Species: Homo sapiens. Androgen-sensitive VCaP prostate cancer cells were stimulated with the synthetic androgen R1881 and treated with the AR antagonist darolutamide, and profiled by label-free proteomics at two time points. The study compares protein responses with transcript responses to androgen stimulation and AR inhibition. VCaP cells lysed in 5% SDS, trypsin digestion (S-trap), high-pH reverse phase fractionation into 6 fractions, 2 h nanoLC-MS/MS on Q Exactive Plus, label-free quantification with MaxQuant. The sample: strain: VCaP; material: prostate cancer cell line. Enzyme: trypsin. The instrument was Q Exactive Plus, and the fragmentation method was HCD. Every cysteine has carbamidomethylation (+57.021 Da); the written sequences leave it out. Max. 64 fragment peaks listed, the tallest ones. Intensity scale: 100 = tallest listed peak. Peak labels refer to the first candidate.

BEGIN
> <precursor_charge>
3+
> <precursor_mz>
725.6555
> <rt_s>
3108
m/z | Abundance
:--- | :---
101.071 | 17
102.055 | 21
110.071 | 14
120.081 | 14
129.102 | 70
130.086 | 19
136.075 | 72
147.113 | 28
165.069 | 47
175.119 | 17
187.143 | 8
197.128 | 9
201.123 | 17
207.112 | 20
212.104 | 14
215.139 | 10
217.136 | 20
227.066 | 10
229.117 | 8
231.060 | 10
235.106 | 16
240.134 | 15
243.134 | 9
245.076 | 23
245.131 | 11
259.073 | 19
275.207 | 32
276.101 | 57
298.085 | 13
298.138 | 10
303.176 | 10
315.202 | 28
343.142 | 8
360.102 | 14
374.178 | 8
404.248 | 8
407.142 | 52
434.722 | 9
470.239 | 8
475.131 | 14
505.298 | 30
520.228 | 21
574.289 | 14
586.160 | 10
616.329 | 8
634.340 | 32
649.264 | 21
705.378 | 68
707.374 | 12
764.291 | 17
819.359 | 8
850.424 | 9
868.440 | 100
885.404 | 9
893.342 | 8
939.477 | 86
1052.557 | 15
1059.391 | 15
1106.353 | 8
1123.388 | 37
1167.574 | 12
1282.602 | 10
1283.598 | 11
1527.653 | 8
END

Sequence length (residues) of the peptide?
Length: 18 residues.

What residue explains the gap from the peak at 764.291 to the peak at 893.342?
The step is 129.051; glutamate (E) has residue mass 129.043 and matches it.

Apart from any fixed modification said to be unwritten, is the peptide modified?
Yes, namely oxidation on M1.

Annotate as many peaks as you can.
| m/z | ion |
|---|---|
| 147.113 | y1 |
| 275.207 | y2 |
| 404.248 | y3 |
| 505.298 | y4 |
| 634.340 | y5 |
| 705.378 | y6 |
| 868.440 | y7 |
| 434.722 | y7++ |
| 939.477 | y8 |
| 470.239 | y8++ |
| 1052.557 | y9 |
| 1167.574 | y10 |
| 1282.602 | y11 |
| 276.101 | b2 |
| 407.142 | b3 |
| 520.228 | b4 |
| 649.264 | b5 |
| 764.291 | b6 |
| 893.342 | b7 |
| 1123.388 | b9 |
| 129.102 | y1-H2O |
| 130.086 | y1-NH3 |
| 616.329 | y5-H2O |
| 850.424 | y7-H2O |
| 819.359 | y14-H2O++ |
| 212.104 | b2-CH4SO |
| 259.073 | b2-NH3 |
| 343.142 | b3-CH4SO |
| 1059.391 | b9-CH4SO |
| 1106.353 | b9-NH3 |
| 201.123 | int. DL-CO |
| 207.112 | int. AY-CO |
| 215.139 | int. LE-CO |
| 217.136 | int. ML-CO |
| 227.066 | int. ED-H2O |
| 229.117 | int. DL |
| 231.060 | int. DD |
| 235.106 | int. AY |
| 243.134 | int. LE |
| 245.076 | int. ED |
| 245.131 | int. ML |
| 360.102 | int. DED |
| 475.131 | int. DEDD |
| 101.071 | Imm-Q |
| 102.055 | Imm-E |
| 136.075 | Imm-Y |
| 1283.598 | y11 isotope |

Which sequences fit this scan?
1. M[+15.9949]QMLEDEDDLAYAETEKK, probability 99%

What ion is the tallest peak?
m/z 868.440 is y7: the last 7 residues (YAETEKK), charge 1+.

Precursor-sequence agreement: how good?
The theoretical m/z is 725.6538, which gives an error of +2.4 ppm.

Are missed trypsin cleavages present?
1, on the C-terminal side of K17.

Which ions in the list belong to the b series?
b2, b3, b4, b5, b6, b7 and b9.